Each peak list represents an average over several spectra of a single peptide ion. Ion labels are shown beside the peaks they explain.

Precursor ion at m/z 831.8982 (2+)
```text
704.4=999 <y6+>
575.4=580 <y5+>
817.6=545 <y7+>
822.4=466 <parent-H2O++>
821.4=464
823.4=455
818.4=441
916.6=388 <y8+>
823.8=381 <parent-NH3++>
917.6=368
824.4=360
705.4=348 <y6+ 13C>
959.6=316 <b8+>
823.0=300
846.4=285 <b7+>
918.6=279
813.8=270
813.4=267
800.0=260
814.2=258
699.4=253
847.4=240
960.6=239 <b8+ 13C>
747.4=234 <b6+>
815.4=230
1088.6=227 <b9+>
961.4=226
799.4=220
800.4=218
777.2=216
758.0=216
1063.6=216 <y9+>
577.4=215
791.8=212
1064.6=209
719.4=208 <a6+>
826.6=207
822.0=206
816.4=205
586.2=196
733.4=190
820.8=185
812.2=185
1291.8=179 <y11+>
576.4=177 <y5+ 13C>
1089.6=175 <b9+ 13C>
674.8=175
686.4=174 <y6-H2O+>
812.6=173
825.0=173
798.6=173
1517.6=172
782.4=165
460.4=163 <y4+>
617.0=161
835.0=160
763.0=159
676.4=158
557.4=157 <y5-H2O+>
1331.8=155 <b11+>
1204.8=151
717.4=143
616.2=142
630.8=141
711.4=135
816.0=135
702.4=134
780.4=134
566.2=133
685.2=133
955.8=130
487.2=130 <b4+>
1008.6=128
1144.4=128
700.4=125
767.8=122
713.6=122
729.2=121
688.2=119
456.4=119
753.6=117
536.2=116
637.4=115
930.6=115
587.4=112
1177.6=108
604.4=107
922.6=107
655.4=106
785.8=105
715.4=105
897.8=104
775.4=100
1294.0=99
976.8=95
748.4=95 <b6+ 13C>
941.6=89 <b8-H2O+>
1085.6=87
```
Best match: IEEDLM[Oxidation]VIEDQNAK
Posterior probability: 99%
Other contenders: n/a
Mods: oxidation on M6
Share of listed intensity explained: 34%
Bond coverage: 9 of 13
Residues the ladder does not order: I1-E3, N12-K14

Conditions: The sample was prepared from Danio rerio. Fragmentation was carried out by CID. Fragment tolerance: 0.5 m/z.